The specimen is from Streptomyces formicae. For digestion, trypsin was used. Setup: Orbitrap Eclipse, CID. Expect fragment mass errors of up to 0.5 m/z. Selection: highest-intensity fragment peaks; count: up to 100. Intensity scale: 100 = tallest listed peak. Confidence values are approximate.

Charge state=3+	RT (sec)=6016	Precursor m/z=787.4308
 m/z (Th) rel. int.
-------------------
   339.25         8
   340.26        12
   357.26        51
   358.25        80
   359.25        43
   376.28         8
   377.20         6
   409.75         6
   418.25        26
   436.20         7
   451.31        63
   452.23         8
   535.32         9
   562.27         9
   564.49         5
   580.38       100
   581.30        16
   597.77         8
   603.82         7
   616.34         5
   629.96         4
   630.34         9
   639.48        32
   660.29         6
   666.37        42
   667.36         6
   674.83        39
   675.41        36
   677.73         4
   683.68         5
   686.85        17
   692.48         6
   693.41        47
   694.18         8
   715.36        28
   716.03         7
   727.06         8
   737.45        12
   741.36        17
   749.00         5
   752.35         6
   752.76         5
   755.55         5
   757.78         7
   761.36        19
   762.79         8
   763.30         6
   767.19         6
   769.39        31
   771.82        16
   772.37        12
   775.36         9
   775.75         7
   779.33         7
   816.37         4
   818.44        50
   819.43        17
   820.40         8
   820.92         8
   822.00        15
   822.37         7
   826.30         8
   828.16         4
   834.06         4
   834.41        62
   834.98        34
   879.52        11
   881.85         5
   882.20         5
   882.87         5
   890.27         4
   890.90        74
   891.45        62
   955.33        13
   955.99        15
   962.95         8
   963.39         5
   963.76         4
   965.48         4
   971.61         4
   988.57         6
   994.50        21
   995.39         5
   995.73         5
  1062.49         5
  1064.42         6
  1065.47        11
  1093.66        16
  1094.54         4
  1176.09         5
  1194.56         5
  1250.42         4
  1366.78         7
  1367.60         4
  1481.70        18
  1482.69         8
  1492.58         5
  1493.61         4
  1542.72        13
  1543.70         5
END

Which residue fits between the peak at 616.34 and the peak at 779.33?
Gap 162.99: tyrosine (Y), residue mass 163.06.

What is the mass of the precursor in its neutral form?
Multiplying (m/z − 1.00728) by 3 gives a neutral mass of 2359.271 Da.

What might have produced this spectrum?
[TMTpro]-LPTYWQTTADWLEK[TMTpro], 99%

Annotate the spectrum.
451.31: y1, 580.38: y2, 693.41: y3, 879.52: y4, 994.50: y5, 1065.47: y6, 418.25: b1, 616.34: b3, 779.33: b4, 965.48: b5, 1093.66: b6, 1194.56: b7, 597.77: b7++, 1366.78: b9, 1481.70: b10, 741.36: b10++, 834.41: b11++, 890.90: b12++, 955.33: b13++, 562.27: y2-H2O, 962.95: y13-H2O++, 761.36: b4-H2O, 639.48: b8-H2O++, 674.83: b9-H2O++, 452.23: y1 isotope, 581.30: y2 isotope, 995.39: y5 isotope, 1094.54: b6 isotope, 1367.60: b9 isotope, 1482.69: b10 isotope

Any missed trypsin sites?
No missed sites.

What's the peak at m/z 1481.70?
The ion b10 gives the peak at m/z 1481.70; it corresponds to the first 10 residues (LPTYWQTTAD), charge 1+.

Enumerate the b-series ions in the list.
b1, b3, b4, b5, b6, b7, b9, b10, b11, b12 and b13.

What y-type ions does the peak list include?
y1, y2, y3, y4, y5 and y6.